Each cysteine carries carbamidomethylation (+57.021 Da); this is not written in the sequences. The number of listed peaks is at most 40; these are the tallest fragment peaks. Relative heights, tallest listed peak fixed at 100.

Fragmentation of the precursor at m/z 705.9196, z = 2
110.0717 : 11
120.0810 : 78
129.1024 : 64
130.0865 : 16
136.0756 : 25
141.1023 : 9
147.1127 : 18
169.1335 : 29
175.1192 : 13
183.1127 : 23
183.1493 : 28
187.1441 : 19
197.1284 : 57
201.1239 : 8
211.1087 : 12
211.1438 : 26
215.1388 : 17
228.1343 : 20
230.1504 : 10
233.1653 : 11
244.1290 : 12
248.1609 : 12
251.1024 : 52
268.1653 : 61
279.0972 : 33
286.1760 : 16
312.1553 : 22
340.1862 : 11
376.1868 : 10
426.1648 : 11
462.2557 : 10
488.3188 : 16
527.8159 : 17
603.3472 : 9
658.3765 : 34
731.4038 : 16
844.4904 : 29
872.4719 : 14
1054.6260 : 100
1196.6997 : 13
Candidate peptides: {"LTAAPIIQDILSR": "very strong"}
PTMs: none
Molecular formula: C63H111N17O19
Intensity explained: 40%
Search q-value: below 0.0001
Organism: Phaeodactylum tricornutum
Neutral mass: 1409.825 Da
Assigned peaks: y1 = 175.1192 | a2 = 187.1441 | b2-H2O = 197.1284 | b2 = 215.1388 | int(TAA) = 244.1290 | b3-H2O = 268.1653 | b3 = 286.1760 | y4 = 488.3188 | y9++ = 527.8159 | y5 = 603.3472 | y6 = 731.4038 | y7 = 844.4904 | y9 = 1054.6260 | y11 = 1196.6997

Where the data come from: Derived from Phaeodactylum tricornutum. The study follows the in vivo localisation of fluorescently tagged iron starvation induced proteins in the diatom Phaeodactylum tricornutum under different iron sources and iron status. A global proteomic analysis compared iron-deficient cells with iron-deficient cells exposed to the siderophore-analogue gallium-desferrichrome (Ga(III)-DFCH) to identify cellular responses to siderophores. Enzyme: trypsin. The instrument used was Q Exactive Plus.